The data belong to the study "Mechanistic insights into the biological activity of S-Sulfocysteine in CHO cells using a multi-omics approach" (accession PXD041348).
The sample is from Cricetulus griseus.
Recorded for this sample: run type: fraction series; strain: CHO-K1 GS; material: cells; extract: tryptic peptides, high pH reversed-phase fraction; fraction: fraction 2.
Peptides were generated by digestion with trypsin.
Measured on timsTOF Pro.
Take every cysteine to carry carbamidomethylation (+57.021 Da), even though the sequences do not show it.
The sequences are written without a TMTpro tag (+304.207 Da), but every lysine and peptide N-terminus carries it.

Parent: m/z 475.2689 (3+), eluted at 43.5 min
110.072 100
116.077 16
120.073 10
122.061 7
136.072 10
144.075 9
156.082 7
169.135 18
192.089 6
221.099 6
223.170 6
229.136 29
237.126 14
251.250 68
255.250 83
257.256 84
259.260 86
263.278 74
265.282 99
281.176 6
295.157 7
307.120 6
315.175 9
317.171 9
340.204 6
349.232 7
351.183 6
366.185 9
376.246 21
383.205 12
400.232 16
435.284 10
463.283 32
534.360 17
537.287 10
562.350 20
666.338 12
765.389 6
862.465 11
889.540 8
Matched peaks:
ion	m/z
y3	400.232
y4	537.287
y5	666.338
y6	765.389
y6++	383.205
y7	862.465
b1	376.246
b2	463.283
b3	562.350
a2	435.284
a3	534.360
H immonium	110.072
Shortlist:
* ASVPVEHPQR, 99%
Bond coverage: 7 of 9
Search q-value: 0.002
Measured neutral mass: 1422.785 Da
Cleavage: one end was not made by the enzyme